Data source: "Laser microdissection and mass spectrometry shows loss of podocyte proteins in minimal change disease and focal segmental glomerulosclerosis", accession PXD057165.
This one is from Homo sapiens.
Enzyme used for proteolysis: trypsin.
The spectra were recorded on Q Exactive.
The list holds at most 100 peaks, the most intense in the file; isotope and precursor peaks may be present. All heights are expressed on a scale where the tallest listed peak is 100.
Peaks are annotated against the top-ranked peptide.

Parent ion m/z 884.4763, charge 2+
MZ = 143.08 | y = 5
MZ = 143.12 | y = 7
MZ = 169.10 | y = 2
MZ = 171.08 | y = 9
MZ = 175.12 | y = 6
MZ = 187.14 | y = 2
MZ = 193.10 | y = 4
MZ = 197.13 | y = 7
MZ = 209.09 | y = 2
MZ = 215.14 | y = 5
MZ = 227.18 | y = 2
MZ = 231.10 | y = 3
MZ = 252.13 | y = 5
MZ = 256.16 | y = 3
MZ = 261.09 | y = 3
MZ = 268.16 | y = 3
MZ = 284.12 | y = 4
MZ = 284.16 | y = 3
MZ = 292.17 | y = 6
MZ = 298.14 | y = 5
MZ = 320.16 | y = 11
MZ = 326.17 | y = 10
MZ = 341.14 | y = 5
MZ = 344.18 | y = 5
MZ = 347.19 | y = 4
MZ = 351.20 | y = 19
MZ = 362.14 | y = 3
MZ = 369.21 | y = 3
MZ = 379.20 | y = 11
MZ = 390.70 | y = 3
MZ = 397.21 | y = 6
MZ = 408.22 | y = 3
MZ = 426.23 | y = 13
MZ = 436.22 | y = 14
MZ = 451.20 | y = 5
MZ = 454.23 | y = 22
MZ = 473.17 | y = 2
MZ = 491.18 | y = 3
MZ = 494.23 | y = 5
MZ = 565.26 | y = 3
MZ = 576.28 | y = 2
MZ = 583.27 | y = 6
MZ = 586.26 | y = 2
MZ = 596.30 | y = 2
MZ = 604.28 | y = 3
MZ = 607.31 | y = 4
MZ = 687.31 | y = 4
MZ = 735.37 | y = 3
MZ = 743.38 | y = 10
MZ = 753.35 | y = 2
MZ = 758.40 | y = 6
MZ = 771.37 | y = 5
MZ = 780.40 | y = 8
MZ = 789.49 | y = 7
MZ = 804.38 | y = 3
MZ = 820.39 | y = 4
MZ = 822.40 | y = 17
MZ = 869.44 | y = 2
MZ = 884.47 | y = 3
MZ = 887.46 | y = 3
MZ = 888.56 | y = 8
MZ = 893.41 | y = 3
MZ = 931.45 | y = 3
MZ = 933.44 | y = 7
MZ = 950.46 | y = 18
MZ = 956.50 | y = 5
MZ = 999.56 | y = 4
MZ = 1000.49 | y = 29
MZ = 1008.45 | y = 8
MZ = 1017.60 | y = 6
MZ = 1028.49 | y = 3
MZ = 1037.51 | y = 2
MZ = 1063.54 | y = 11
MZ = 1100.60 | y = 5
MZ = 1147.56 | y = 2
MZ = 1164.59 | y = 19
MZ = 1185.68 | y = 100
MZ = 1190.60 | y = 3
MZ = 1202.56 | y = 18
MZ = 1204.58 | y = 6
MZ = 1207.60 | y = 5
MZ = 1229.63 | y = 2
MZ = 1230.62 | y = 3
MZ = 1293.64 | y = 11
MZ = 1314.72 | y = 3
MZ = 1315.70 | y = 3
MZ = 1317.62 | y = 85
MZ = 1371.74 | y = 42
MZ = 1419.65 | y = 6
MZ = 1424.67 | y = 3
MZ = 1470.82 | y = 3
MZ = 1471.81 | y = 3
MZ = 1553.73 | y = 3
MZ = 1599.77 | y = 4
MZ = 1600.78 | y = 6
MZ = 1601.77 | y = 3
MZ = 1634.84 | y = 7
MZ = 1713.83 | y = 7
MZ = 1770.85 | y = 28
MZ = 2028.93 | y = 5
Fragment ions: 175.12 = y1 | 209.09 = b2-H2O | 268.16 = internal PAV | 284.12 = internal GEP | 298.14 = b3 | 369.21 = a4 | 379.20 = b4-H2O | 397.21 = b4 | 426.23 = a5 | 436.22 = b5-H2O | 454.23 = b5 | 565.26 = b6-H2O | 583.27 = b6 | 789.49 = y7 | 888.56 = y8 | 1017.60 = y9 | 1185.68 = y11 | 1314.72 = y12 | 1371.74 = y13 | 1470.82 = y14
Matches: {"EPAVGEPAEVTTTVLVR": "99%"}
Mass error: -1.9 ppm
Explained intensity: 32%
Species: Homo sapiens
Neutral mass: 1766.938 Da
Order taken from the database: E1-A3, P7-A8, T11-V16